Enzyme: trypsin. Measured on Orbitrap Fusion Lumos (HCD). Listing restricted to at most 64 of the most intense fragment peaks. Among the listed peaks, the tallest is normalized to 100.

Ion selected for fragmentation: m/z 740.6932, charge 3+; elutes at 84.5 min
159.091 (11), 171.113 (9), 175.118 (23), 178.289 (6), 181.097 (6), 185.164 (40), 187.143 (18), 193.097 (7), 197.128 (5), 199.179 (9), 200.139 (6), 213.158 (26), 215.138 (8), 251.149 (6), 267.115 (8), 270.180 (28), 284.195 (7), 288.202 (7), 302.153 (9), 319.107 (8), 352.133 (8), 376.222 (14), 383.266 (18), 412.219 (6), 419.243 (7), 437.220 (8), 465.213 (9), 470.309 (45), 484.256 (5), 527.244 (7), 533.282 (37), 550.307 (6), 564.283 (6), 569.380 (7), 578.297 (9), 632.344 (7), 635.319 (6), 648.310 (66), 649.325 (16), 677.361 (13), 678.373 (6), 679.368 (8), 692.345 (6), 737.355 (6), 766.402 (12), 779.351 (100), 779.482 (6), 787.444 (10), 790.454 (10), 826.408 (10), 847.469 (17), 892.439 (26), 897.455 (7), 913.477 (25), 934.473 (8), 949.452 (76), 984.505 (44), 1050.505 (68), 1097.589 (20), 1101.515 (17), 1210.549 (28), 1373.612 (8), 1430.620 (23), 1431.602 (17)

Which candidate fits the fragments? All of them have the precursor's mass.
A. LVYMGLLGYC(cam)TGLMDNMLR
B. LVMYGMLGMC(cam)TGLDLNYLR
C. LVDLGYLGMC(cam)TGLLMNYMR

A. Match counts for b and y ions: 18 for A, 4 for B and 2 for C.

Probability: 99%
What each peak is: 175.118 [y1], 185.164 [a2], 213.158 [b2], 284.195 [int GLL], 288.202 [y2], 302.153 [int MGL], 319.107 [int C(cam)TG], 352.133 [int YMG], 376.222 [b3], 419.243 [y3], 465.213 [int YMGL], 533.282 [y4], 564.283 [b5], 648.310 [y5], 677.361 [b6], 779.351 [y6], 790.454 [b7], 847.469 [b8], 892.439 [y7], 949.452 [y8], 1050.505 [y9], 1210.549 [y10], 1373.612 [y11], 1430.620 [y12]
Further peaks fit a co-eluting peptide: GLVLIAFSQYLQK, charge 2, m/z 740.43; its peaks: 171.113 [b2], 270.180 [b3], 383.266 [b4], 766.402 [y6], 913.477 [y7], 984.505 [y8], 1097.589 [y9]